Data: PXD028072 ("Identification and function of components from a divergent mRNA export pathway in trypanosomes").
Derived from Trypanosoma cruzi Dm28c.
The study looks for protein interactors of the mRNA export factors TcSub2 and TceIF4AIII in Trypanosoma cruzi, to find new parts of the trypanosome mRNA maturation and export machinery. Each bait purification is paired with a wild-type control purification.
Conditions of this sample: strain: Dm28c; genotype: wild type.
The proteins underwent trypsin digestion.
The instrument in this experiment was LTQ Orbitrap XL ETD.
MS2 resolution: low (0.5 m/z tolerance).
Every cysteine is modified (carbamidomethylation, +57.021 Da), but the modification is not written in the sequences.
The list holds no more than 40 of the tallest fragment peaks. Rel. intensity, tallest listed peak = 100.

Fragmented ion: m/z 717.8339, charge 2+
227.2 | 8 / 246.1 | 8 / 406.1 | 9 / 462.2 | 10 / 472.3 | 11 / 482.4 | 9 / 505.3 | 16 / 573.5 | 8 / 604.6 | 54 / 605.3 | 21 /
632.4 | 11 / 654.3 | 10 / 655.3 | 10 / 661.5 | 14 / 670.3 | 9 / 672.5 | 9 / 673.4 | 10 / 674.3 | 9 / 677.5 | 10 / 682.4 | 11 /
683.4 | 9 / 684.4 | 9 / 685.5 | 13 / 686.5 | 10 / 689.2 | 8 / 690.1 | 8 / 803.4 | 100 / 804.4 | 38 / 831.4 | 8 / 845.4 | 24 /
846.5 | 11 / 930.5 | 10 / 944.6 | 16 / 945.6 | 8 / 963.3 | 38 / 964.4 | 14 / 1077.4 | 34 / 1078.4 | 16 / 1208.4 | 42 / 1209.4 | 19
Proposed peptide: IIMNCPDETDVK
Match confidence: almost certain, 99%
Modifications: only the fixed ones; Precursor mass error: +0.1 ppm; Explained intensity: 63%; Bonds covered: 7 of 11; Measured neutral mass: 1433.653 Da; Stretches of unproven order: P6-E8, T9-D10, V11-K12
Annotation:
227.2 | 8 [b2] / 246.1 | 8 [y2] / 406.1 | 9 [n/a] / 462.2 | 10 [y4] / 472.3 | 11 [b4] / 482.4 | 9 [y8(2+)] / 505.3 | 16 [n/a] / 573.5 | 8 [n/a] / 604.6 | 54 [y10(2+)] / 605.3 | 21 [n/a] /
632.4 | 11 [b5] / 654.3 | 10 [n/a] / 655.3 | 10 [n/a] / 661.5 | 14 [y11(2+)] / 670.3 | 9 [n/a] / 672.5 | 9 [n/a] / 673.4 | 10 [n/a] / 674.3 | 9 [n/a] / 677.5 | 10 [n/a] / 682.4 | 11 [n/a] /
683.4 | 9 [n/a] / 684.4 | 9 [n/a] / 685.5 | 13 [n/a] / 686.5 | 10 [n/a] / 689.2 | 8 [y6-17] / 690.1 | 8 [n/a] / 803.4 | 100 [y7] / 804.4 | 38 [y7 iso1] / 831.4 | 8 [n/a] / 845.4 | 24 [n/a] /
846.5 | 11 [n/a] / 930.5 | 10 [n/a] / 944.6 | 16 [n/a] / 945.6 | 8 [n/a] / 963.3 | 38 [y8] / 964.4 | 14 [y8 iso1] / 1077.4 | 34 [y9] / 1078.4 | 16 [y9 iso1] / 1208.4 | 42 [y10] / 1209.4 | 19 [y10 iso1]